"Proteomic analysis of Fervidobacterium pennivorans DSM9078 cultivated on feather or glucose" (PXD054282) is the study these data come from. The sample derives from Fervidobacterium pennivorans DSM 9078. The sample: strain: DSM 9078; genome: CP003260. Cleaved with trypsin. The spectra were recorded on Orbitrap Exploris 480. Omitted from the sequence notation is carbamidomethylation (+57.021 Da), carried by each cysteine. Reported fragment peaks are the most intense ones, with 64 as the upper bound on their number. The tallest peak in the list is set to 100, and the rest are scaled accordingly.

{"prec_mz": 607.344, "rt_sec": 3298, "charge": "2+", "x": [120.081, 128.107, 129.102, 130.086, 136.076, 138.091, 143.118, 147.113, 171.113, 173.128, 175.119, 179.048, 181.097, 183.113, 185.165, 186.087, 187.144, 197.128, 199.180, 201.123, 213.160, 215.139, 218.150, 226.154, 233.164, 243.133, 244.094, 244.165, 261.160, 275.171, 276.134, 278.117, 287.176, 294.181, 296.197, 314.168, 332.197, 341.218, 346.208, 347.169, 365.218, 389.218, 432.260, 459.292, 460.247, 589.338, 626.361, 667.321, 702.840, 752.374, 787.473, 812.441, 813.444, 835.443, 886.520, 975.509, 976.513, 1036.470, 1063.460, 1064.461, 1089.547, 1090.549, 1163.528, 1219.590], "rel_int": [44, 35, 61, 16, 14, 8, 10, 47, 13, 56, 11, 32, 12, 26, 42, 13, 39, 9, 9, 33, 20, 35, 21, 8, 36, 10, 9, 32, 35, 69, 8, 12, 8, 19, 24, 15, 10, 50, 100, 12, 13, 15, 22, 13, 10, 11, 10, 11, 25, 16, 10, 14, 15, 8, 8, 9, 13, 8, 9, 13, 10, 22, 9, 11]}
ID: TPEVIKELER
Certainty: 25%
Lower-ranked matches: none close
Marked peaks: y1 (175.119), y6 (787.473), y7 (886.520), b2-H2O (181.097), a2 (171.113)